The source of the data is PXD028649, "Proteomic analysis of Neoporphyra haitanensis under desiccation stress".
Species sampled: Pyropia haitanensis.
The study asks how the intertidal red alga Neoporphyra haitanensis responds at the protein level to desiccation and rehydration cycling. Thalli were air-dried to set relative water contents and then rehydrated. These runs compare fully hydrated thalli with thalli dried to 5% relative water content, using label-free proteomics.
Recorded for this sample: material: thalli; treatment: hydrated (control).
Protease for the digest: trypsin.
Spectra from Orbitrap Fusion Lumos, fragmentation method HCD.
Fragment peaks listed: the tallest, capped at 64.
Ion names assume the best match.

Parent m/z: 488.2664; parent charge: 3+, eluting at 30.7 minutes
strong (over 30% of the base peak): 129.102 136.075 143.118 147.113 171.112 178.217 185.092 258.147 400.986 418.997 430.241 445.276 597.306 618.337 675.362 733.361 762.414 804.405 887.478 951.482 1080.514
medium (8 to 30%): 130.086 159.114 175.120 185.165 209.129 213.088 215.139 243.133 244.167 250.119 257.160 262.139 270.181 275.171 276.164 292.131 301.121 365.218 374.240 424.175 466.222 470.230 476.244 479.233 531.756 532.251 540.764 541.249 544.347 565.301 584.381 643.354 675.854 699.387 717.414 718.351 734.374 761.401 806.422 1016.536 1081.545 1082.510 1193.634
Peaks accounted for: y1-H2O 129.102, y1-NH3 130.086, a2 143.118, y1 147.113, b2 171.112, y2 262.139, b3 270.181, y8²⁺ 476.244, y9-H2O²⁺ 531.756, y9-NH3²⁺ 532.251, y9²⁺ 540.764, y10²⁺ 597.306, y6 717.414, y8-CH4SO 887.478, y8 951.482, y9 1080.514
Peptide: IGVIESM(ox)LDKVDK
Confidence: firm, 99%
Could also be: nothing close
Molecular formula: C63H111N15O22S
Calculated mass: 1461.7749 Da
Precursor mass error: +1.7 ppm
Matched intensity: 31%
Cleavages seen: 7 of 12
Precursor neutral mass: 1461.777 Da
Order not fixed by the main ion series: I1-G2, S6-M7, L8-V11